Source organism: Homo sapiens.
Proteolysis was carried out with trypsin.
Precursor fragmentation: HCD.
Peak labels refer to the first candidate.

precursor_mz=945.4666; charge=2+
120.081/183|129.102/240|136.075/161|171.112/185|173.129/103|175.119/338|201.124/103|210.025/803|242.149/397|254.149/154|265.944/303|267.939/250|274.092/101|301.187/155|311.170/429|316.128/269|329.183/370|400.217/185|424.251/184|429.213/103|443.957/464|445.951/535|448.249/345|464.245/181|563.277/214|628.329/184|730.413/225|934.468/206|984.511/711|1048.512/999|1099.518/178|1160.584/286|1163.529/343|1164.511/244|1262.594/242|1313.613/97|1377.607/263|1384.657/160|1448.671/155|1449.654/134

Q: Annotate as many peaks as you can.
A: y9+ = 1048.512, y9-CH4SO+ = 984.511, b4-H2O+ = 311.170, b3+ = 242.149, b4+ = 329.183, y4+ = 448.249, y10+ = 1163.529, y1+ = 175.119, y12+ = 1377.607, y11+ = 1262.594, y5+ = 563.277, b2+ = 171.112, b5-H2O+ = 424.251, b7+ = 628.329, a4+ = 301.187, y13+ = 1448.671, internal SL = 201.124, internal SL-CO = 173.129

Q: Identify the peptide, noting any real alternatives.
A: IGASLADVDPM[+15.9949]QLDSSVR
Reliability: very high

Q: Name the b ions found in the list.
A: b2, b3, b4 and b7.

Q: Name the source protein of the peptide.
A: ATPase family AAA domain-containing protein 2 (ATAD2, Q6PL18), residues 407 to 424.

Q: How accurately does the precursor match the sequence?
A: A theoretical m/z of 945.4673 puts the error at -0.7 ppm.

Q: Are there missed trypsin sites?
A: No missed sites.